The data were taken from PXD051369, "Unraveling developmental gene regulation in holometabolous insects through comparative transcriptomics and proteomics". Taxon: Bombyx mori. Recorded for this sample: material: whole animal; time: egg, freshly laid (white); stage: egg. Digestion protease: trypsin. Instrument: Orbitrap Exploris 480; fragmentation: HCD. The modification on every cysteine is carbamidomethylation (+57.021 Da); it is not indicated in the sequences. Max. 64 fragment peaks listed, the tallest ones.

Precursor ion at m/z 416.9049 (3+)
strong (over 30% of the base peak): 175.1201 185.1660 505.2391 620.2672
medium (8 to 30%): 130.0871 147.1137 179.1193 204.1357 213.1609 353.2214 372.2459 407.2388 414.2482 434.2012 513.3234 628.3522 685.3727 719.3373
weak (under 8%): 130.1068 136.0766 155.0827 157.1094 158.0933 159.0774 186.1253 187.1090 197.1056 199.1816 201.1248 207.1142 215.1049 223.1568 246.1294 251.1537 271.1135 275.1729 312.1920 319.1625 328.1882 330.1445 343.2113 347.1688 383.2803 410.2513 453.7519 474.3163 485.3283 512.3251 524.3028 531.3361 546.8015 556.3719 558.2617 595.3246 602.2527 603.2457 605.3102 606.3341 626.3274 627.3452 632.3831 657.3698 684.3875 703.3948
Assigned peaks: 175.12 -> y1+, 343.21 -> y3+, 414.25 -> y4+, 626.33 -> y6+, 546.80 -> y11++, 410.25 -> b4+, 312.19 -> b6++, 453.75 -> b9++, 157.11 -> y1-H2O+, 158.09 -> y1-NH3+, 197.11 -> b2-NH3+
Candidates: {"RGPVGRPDAPAR": 0.90}
Modifications: none | Bonds covered: 6 of 11 | Precursor neutral mass: 1247.693 Da | Residues whose order the peaks leave open: G2-V4, G5-R6, P7-D8, P10-A11
Another precursor seems to contribute: IVDASGDR/2 at m/z 416.71, with 213.16 -> b2+, 328.19 -> b3+, 347.17 -> y3+, 434.20 -> y4+, 505.24 -> y5+, 620.27 -> y6+, 719.34 -> y7+